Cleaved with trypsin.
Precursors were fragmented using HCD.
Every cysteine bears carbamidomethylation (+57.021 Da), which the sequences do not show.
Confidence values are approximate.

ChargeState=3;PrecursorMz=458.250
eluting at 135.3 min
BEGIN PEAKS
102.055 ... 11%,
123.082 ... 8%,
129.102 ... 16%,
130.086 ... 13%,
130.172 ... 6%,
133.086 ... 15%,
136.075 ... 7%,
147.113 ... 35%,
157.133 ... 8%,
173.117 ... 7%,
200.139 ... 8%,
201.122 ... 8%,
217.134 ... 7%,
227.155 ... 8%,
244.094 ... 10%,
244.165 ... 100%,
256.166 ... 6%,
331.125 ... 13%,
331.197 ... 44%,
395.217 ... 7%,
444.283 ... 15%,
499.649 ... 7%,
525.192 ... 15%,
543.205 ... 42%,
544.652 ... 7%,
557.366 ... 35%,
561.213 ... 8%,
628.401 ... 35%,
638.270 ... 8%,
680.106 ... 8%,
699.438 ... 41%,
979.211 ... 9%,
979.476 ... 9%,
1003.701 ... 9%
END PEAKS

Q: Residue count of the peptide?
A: The peptide has 13 residues.

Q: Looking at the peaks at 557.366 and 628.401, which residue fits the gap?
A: That is a gap of 71.035, so it matches alanine (A) (residue mass 71.037).

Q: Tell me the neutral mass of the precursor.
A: The calculation (m/z − 1.00728) × 3 returns 1371.728 Da.

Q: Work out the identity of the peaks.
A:
- 102.055: a1
- 129.102: y1-H2O
- 130.086: y1-NH3
- 147.113: y1
- 201.122: int LS
- 244.094: int DQ
- 244.165: y2
- 256.166: int LAA
- 331.125: int SDQ
- 331.197: y3
- 444.283: y4
- 543.205: b5-H2O
- 557.366: y5
- 561.213: b5
- 628.401: y6
- 699.438: y7

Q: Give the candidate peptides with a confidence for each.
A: ESDQTLAALLSPK
Estimated confidence: secure, 99%
Next best: -

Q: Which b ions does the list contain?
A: b5.

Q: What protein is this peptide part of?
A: Protein SON (SON, P18583), residues 1687 to 1699.